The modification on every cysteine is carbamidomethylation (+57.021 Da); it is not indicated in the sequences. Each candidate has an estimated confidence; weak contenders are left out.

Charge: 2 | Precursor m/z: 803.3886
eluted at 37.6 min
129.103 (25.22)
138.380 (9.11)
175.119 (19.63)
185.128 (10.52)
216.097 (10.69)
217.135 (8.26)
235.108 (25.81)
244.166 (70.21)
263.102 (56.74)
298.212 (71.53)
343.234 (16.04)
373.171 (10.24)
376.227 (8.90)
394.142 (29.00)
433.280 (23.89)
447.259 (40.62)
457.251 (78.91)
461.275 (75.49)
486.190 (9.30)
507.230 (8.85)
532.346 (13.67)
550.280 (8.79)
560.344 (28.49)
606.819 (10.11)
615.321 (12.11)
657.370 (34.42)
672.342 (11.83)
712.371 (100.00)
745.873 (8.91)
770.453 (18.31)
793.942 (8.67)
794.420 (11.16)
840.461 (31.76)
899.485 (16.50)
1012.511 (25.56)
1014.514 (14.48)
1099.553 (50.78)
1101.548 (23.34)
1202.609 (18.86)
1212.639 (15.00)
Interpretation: DFMLSGDKPPNAASR
Estimated confidence: 99%
Molecular formula: C68H108N20O23S
Theoretical neutral mass: 1604.7617 Da
Intensity explained: 40%
Bonds covered: 9 of 14
Peaks accounted for:
ion	m/z
y1	175.119
a2	235.108
b2	263.102
int(LSGD)	373.171
b3	394.142
b4	507.230
y11^2	550.280
y12^2	606.819
y6	615.321
y13^2	672.342
y7	712.371
y14^2	745.873
y8	840.461
y10	1012.511
y11	1099.553
y12	1212.639
Further peaks fit a co-eluting peptide: GENTTSDEISIPNAR (2+, m/z 802.38): y4 457.251, y6 657.370, y7 770.453, y9 1014.514, y10 1101.548

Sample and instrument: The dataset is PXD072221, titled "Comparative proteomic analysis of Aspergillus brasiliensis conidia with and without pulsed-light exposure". Biological source: Aspergillus brasiliensis CBS 101740. Sample details: strain: CBS 101740; material: conidia; treatment: pulsed light; dose: 1.24 J/cm2. Enzymatic digestion was performed using trypsin. Acquisition instrument: Q Exactive HF.